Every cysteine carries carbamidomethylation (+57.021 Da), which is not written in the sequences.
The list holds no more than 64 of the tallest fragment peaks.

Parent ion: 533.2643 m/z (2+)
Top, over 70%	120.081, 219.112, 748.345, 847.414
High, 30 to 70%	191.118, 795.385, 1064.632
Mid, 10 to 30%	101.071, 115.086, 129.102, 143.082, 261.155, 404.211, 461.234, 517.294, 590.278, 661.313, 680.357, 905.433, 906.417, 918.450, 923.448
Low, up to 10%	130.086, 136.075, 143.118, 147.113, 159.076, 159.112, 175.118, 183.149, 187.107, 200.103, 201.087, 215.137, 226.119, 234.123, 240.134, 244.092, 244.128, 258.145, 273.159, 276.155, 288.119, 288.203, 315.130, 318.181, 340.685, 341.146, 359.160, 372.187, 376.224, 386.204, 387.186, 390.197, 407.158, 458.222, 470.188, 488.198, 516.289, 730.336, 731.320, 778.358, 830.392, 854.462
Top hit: FAVSAEAENK - almost certain
PTMs: none; Chemical formula: C46H72N12O17; Error: +0.2 ppm; Matched intensity: 66%; Cleavages seen: 9 of 9; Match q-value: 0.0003; Observed mass: 1064.514 Da; Residues the ladder does not order: none
What each peak is: imm F at 120.081, y1-H2O at 129.102, y1-NH3 at 130.086, y1 at 147.113, SA internal at 159.076, VS-CO internal at 159.112, VS internal at 187.107, a2 at 191.118, AE internal at 201.087, b2 at 219.112, AVS-H2O internal at 240.134, EN internal at 244.092, y2-NH3 at 244.128, AVS internal at 258.145, y2 at 261.155, SAE internal at 288.119, AEN internal at 315.130, b3 at 318.181, y3-H2O at 372.187, VSAE internal at 387.186, y3 at 390.197, y4 at 461.234, y5 at 590.278, y6 at 661.313, y7-H2O at 730.336, y7-NH3 at 731.320, y7 at 748.345, y8-NH3 at 830.392, y8 at 847.414, y9 at 918.450

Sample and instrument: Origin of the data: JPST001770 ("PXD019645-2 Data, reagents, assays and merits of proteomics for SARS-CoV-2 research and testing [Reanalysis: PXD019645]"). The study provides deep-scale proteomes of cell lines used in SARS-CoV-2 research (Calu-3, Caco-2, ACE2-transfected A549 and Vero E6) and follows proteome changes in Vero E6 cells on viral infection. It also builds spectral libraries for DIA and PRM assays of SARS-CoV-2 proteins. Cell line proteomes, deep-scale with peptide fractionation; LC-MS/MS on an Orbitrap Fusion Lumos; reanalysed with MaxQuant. Enzymatic digestion was performed using trypsin. Instrument | Orbitrap Fusion Lumos.